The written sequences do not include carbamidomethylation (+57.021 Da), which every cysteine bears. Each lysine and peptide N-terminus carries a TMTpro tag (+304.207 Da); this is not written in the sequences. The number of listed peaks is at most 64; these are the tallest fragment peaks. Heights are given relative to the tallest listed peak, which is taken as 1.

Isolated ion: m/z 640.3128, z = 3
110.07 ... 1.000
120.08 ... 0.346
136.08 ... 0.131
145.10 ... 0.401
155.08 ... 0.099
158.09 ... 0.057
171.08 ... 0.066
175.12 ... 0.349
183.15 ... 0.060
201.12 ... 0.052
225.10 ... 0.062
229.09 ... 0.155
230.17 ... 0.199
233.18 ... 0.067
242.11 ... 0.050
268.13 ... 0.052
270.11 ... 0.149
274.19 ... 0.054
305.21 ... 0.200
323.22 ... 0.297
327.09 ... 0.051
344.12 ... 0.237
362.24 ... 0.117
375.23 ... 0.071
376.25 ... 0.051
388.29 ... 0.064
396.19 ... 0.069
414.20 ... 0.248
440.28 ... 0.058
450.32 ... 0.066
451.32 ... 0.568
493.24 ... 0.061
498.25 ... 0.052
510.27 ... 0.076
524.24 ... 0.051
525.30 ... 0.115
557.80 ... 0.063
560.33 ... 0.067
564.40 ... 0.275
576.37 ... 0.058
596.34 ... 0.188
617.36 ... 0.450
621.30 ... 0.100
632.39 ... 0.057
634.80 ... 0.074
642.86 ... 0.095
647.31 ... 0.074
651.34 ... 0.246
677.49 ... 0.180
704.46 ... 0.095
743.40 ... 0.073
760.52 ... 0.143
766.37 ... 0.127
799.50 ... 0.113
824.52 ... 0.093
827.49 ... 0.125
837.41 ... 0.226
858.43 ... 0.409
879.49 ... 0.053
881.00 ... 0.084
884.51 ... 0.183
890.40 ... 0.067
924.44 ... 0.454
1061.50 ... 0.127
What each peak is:
- immonium H, 110.07
- immonium F, 120.08
- immonium Y, 136.08
- y1-NH3, 158.09
- y1, 175.12
- TV internal, 201.12
- HS internal, 225.10
- y2, 274.19
- tag ion, 305.21
- b1, 362.24
- y3, 375.23
- b6²⁺, 498.25
- b2, 525.30
- b3, 596.34
- b9²⁺, 634.80
- y5, 651.34
- b4, 743.40
- y6, 766.37
- y7, 837.41
- b5, 858.43
- y8, 924.44
- y9, 1061.50
Matches:
- GYAFN[+0.9840]HSADFETVR [99%]
Modifications: deamidation on N5; Molecular formula: C80[13C]7H124N20[15N]2O27; Error: -0.8 ppm; Organism: Homo sapiens; Neutral mass: 1917.917 Da; Order not shown by the fragments: F10-E11

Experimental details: Source species: Homo sapiens. Enzyme used for proteolysis: trypsin. Spectra were recorded on Orbitrap Exploris 480 using HCD fragmentation.